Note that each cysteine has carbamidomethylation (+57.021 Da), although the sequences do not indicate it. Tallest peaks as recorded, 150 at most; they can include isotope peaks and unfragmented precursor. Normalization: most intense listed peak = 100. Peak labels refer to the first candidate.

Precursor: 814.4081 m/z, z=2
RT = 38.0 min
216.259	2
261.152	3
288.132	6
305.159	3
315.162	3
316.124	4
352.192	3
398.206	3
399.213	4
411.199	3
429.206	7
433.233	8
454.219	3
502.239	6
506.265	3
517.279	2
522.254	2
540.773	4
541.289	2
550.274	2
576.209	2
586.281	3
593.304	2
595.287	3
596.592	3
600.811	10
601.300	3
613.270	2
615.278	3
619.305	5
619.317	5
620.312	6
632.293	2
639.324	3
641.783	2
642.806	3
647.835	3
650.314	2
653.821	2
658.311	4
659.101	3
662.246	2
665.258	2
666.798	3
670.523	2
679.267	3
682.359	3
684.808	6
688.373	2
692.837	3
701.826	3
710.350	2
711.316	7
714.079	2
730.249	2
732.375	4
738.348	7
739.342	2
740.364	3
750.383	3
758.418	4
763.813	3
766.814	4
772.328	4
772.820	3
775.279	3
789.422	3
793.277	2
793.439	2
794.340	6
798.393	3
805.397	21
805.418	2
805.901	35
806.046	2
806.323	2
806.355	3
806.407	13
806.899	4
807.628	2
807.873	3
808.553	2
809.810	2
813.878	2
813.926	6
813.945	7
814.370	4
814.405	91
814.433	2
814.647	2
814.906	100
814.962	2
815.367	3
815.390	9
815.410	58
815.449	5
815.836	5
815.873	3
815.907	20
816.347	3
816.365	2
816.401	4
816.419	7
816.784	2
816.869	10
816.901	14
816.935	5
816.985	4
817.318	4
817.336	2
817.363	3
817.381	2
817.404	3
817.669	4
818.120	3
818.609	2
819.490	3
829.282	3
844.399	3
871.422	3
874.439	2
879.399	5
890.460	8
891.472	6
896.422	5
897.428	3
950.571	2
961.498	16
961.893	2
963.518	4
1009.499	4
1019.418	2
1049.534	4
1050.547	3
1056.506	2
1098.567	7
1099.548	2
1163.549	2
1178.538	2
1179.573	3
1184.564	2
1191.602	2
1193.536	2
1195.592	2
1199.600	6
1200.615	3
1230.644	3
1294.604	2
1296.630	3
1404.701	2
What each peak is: 261.152 y(2), 288.132 a(2), 315.162 y(3)-NH3, 316.124 b(2), 352.192 internal ITH, 411.199 b(3)-H2O, 429.206 b(3), 433.233 y(4), 540.773 y(10)-H2O++, 601.300 y(5)-H2O, 619.317 y(5), 647.835 y(12)-H2O++, 710.350 a(6), 738.348 b(6), 789.422 y(7), 805.397 precursor-H2O++, 805.901 precursor-NH3++, 814.405 precursor++, 814.906 precursor++ isotope, 890.460 y(8), 896.422 b(8), 897.428 b(8) isotope, 961.498 y(9), 1009.499 b(9), 1098.567 y(10), 1195.592 b(10), 1199.600 y(11), 1296.630 b(11)
Peptide: EWITHATGIWTANK, probability 0.99
PTMs: none; Formula: C75H110N20O21; Monoisotopic mass: 1626.8154 Da; Intensity explained: 43%; Bonds covered: 11 of 13; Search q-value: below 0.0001; Measured neutral mass: 1626.802 Da; Order taken from the database: E1-W2, N13-K14

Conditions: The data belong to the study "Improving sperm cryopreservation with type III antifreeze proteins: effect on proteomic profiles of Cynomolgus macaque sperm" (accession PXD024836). Sample details: organism: Macaca fascicularis; material: sperm. Peptides were generated by digestion with trypsin. Instrument | timsTOF Pro.